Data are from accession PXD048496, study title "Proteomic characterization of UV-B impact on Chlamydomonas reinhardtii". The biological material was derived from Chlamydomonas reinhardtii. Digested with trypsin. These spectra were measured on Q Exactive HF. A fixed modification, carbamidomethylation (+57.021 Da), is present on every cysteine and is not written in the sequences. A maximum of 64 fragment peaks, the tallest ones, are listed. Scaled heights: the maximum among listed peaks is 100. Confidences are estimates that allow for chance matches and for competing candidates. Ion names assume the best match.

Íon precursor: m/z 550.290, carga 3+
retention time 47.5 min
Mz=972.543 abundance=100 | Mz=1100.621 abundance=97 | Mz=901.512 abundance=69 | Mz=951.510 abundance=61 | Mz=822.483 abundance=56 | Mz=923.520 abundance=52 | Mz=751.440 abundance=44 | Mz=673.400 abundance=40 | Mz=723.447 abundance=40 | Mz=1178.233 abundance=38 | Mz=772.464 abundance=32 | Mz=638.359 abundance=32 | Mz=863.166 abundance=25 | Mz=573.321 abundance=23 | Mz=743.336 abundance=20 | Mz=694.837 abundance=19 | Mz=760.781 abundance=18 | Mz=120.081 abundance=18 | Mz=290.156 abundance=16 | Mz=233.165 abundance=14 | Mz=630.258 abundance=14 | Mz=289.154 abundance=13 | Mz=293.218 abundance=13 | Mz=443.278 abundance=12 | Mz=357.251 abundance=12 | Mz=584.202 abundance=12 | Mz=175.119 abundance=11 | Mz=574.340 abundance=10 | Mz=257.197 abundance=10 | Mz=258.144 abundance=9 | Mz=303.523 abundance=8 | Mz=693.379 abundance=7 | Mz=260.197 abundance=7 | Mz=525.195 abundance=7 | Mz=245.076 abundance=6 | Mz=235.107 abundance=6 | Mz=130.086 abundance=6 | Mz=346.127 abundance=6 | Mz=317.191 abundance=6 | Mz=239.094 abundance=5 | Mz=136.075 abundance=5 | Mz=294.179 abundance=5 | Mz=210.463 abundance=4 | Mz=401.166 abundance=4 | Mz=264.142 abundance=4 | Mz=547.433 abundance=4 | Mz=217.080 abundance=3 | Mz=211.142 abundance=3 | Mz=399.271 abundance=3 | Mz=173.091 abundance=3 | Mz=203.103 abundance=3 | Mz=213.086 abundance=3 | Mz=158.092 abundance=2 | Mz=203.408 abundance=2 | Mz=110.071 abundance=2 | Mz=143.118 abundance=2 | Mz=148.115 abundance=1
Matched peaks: imm(F) 120.081, y1-NH3 158.092, y1 175.119, a2 233.165, y3 317.191, DET internal 346.127, y5 574.340, y6 673.400, y7 772.464, y8 901.512, y9 972.543
First choice: LFDETAAEVVKEAAR (prob. 99%)
Mods: none; Chemical formula: C72H117N19O25; Theoretical neutral mass: 1647.8468 Da; Explained intensity: 29%; From protein: Uncharacterized protein (CHLRE_10g452450v5, A0A2K3DB95); Position in protein: 329-343; Measured neutral mass: 1647.848 Da